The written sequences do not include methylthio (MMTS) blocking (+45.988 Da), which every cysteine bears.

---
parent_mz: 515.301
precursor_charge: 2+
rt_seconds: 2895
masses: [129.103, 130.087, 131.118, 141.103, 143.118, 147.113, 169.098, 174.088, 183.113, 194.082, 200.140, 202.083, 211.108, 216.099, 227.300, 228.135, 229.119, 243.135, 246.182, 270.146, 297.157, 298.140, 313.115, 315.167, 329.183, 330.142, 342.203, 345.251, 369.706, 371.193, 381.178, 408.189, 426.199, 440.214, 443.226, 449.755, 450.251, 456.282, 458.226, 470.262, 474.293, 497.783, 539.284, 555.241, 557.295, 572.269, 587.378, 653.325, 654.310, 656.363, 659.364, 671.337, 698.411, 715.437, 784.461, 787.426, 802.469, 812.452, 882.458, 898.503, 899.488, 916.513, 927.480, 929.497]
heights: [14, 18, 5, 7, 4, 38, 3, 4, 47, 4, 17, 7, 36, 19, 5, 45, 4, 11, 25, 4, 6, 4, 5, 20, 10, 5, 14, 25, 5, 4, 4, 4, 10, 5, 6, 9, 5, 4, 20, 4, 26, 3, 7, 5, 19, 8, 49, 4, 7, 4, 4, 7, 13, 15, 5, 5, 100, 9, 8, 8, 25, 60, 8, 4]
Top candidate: LNSQLEVVK (almost certain, 99%)
Modifications: none
Monoisotopic mass: 1028.5866 Da
Intensity explained: 78%
Backbone bonds with an ion: 8 of 8
Measured neutral mass: 1028.587 Da
Stretches of unproven order: none
Peak identities: 802.469 = y7 | 916.513 = y8 | 587.378 = y5 | 228.135 = b2 | 147.113 = y1 | 211.108 = b2-NH3 | 474.293 = y4 | 899.488 = y8-NH3 | 246.182 = y2 | 345.251 = y3 | 315.167 = b3 | 458.226 = int SQLE | 216.099 = int SQ | 130.087 = y1-NH3 | 200.140 = a2 | 715.437 = y6 | 129.103 = y1-H2O | 342.203 = int LEV | 698.411 = y6-NH3 | 243.135 = int LE | 329.183 = int SQL | 426.199 = b4-NH3 | 449.755 = y8-H2O++ | 898.503 = y8-H2O | 539.284 = b5-NH3 | 202.083 = int NS | 443.226 = b4 | 297.157 = b3-H2O | 330.142 = int NSQ | 450.251 = y8-NH3++ | 784.461 = y7-H2O | 456.282 = y4-H2O | 371.193 = int QLE | 174.088 = int NS-CO | 470.262 = int QLEV | 229.119 = int EV | 298.140 = b3-NH3

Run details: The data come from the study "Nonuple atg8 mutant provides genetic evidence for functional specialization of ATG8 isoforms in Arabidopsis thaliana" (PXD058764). The analysed material came from Arabidopsis thaliana. Experimental condition: strain: Col-0; material: seedlings, 7-day-old; extract: streptavidin pull-down of biotinylated proteins, on-bead trypsin digest. Digestion protease: trypsin. Fragment spectra were generated by HCD and measured on Orbitrap Exploris 480.